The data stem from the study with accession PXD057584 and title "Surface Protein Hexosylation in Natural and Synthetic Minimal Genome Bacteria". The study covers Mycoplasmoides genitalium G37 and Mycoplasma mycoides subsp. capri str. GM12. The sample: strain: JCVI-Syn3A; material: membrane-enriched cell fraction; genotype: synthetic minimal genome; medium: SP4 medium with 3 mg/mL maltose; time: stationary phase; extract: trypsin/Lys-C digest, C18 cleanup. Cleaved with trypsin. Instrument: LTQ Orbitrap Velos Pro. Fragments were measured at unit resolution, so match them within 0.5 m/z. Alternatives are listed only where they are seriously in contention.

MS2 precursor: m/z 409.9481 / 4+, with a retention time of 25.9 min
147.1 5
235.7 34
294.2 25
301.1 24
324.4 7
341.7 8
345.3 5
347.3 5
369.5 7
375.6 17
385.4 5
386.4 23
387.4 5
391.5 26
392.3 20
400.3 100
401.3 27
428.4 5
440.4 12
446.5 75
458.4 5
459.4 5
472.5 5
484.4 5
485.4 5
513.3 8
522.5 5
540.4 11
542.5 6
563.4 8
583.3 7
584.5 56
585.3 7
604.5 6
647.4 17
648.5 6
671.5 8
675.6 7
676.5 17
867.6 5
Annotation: 147.1 [y1] | 235.7 [y4^2+] | 301.1 [b2] | 341.7 [y6^2+] | 375.6 [y10^3+] | 385.4 [y7^2+] | 440.4 [y8-18^2+ or y12-18^3+] | 446.5 [y12^3+] | 513.3 [b4] | 584.5 [b10^2+]
Likeliest peptide: YHPDLNKSPDAHDK 99%
Modified residues: none | Elemental formula: C71H105N21O24 | Monoisotopic mass: 1635.7641 Da | Error: -0.5 ppm | Matched intensity: 39% | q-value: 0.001 | Protein match: Chaperone protein DnaJ (dnaJ, Q6MT07) | Location: 32-45 | Measured neutral mass: 1635.763 Da | Order not fixed by the main ion series: Y1-H2, P3-D4, L5-K7, P9-D10, A11-D13